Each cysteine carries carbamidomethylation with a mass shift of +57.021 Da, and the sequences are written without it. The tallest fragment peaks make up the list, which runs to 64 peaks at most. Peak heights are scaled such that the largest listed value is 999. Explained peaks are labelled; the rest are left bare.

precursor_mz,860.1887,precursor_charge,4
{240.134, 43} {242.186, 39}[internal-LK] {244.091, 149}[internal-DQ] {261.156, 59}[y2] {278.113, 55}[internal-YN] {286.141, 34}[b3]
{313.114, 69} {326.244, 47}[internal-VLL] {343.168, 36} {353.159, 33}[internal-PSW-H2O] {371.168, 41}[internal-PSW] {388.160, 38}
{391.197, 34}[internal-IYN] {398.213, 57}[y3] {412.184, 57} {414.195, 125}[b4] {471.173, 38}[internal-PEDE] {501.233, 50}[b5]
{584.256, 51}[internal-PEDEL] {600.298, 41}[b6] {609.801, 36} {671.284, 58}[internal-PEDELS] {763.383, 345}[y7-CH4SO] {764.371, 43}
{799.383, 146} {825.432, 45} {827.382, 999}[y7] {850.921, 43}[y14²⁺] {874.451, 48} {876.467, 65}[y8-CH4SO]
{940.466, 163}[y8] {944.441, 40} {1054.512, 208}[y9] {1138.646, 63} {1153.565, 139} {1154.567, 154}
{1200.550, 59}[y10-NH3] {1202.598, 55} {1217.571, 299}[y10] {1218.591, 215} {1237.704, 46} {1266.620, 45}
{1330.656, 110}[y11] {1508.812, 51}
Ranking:
1. AVDQSVLLLKPEDELSPSWIYNLPGM(+15.99)QHNK | 0.90
PTMs: oxidation on M26; Chemical formula: C154H241N39O48S; Share of listed intensity explained: 70%; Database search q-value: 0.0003; Observed mass: 3436.726 Da

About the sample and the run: The peptides come from proteins digested with trypsin. Instrument = Q Exactive Plus.